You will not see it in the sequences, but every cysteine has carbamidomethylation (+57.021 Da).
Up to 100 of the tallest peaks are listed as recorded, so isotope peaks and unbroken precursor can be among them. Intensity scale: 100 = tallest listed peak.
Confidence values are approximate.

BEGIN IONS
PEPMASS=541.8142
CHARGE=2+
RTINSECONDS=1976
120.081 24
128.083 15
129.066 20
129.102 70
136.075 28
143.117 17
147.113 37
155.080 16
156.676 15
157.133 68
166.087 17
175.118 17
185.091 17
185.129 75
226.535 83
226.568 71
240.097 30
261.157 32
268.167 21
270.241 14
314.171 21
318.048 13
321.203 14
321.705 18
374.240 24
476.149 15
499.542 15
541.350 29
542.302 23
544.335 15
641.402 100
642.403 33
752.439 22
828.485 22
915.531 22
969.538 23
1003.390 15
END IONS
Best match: LAEQPGLLNK
Match confidence: firm
PTMs: none | Chemical formula: C48H83N13O15 | Theoretical neutral mass: 1081.6132 Da | Mass error: +0.6 ppm | Intensity explained: 48% | Bond coverage: 7 of 9 | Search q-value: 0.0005 | Protein: Glycine cleavage system H protein (FOMPIDRAFT_1141306, S8FRS5) | Protein positions: 115-124 | Order taken from the database: P5-L7
Peak identities:
129.102,y1-H2O
147.113,y1
155.080,internal PG
157.133,a2
185.129,b2
261.157,y2
268.167,internal PGL
314.171,b3
321.203,y6(2+)
374.240,y3
641.402,y6
642.403,y6 iso1
969.538,y9

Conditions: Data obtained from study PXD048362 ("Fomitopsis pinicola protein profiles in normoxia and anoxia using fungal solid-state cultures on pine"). The sample derives from Fomitopsis pinicola. Proteins were subjected to digestion with trypsin. Tandem mass spectra were obtained on Orbitrap Exploris 480.